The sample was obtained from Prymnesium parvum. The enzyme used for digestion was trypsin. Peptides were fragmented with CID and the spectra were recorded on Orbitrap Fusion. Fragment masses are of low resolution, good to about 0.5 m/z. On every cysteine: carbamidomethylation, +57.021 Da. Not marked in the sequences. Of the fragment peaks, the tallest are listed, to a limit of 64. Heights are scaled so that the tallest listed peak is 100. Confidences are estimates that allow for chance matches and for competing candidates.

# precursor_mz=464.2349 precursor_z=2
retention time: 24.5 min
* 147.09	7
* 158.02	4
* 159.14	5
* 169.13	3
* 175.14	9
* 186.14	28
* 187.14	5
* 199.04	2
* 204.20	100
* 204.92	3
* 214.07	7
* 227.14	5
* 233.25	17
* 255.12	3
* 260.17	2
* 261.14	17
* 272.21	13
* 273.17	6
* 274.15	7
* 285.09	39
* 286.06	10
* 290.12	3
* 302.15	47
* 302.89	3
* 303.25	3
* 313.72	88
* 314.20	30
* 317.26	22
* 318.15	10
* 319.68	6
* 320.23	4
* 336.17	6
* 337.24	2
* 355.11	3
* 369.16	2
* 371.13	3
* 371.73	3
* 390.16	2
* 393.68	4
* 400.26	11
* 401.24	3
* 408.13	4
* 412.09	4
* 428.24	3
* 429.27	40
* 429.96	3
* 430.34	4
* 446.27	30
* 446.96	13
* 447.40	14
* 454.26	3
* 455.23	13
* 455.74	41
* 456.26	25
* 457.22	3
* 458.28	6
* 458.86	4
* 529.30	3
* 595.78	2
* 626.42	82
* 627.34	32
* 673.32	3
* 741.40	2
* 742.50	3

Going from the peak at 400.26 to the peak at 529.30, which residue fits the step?
Delta = 129.04; match: glutamate (E) (residue mass 129.04).

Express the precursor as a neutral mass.
Using (m/z − 1.00728) × 2, the mass is 926.455 Da.

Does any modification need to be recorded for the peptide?
The answer is no.

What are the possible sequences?
WDPEKPR 0.99

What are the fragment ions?
313.72 y_5++; 626.42 y_5; 302.15 b_2; 627.34 y_5 M+1; 272.21 y_2; 455.23 parent-H2O++; 400.26 y_3; 175.14 y_1; 274.15 a_2; 529.30 y_4; 401.24 y_3 M+1; 741.40 y_6